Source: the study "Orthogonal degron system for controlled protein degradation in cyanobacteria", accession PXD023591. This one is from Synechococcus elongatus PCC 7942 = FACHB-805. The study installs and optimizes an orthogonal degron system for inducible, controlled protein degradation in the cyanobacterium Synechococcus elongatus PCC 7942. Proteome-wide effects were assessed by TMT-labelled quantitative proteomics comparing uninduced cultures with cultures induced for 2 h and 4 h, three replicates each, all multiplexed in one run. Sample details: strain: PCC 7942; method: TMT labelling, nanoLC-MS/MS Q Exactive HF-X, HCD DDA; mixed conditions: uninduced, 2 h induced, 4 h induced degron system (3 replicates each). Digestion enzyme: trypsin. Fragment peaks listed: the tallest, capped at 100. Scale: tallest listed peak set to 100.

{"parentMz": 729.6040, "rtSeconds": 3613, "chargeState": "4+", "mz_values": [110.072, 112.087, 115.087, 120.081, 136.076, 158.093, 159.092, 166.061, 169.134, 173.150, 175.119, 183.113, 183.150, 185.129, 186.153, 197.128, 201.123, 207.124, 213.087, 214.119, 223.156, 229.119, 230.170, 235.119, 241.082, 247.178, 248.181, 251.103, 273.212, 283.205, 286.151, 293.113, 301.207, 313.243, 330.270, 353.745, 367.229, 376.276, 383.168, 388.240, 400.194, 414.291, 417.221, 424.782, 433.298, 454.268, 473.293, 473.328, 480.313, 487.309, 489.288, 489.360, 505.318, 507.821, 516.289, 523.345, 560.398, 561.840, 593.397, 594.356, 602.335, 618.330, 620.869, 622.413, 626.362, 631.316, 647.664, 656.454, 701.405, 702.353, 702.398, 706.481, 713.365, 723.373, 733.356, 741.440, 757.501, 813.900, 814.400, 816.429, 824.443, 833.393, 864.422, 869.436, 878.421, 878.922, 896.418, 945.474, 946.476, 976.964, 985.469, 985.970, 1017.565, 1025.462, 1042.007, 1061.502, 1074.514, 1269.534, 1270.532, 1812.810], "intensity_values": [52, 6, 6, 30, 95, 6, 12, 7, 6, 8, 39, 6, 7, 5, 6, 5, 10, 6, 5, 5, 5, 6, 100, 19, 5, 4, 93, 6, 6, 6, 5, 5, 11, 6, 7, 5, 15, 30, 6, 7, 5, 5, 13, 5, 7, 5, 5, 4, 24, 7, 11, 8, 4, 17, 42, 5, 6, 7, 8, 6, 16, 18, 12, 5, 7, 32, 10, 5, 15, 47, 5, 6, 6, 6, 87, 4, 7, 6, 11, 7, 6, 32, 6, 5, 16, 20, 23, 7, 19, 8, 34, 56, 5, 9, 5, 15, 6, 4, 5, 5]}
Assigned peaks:
Imm-R-NH3 112.087
Imm-Y 136.076
y1-NH3 158.093
y1 175.119
int(EV-CO) 201.123
int(VN) 214.119
int(EV) 229.119
tag ion 230.170
a1 273.212
y2-NH3 286.151
int(YE) 293.113
b1 301.207
b2 388.240
y3-NH3 400.194
y3 417.221
int(DK[TMT6plex]) 473.293
int(K[TMT6plex]E) 487.309
b3 489.288
y4 516.289
int(EDK[TMT6plex]) 602.335
b4 618.330
y5 631.316
int(DK[TMT6plex]EV) 701.405
y6 702.353
b5 733.356
b10++ 813.900
b10++ M+1 814.400
y7 833.393
b11++ 878.421
b11++ M+1 878.922
b6 896.418
y8 946.476
b13++ 985.469
b13++ M+1 985.970
b7 1025.462
b14++ 1042.007
y9 1061.502
b9 1269.534
b9 M+1 1270.532
Best candidate: [TMT6plex]-ASTEDYEEDK[TMT6plex]EVDLMADVNQR (confidence 0.99)
Mods: a TMT 6/10/11-plex tag on the N-terminus and a TMT 6/10/11-plex tag on K10
Calculated mass: 2914.3908 Da
Precursor mass error: -1.3 ppm
Matched intensity: 58%
Backbone bonds with an ion: 18 of 20
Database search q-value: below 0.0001
Residues whose order the peaks leave open: E8-D9, N19-Q20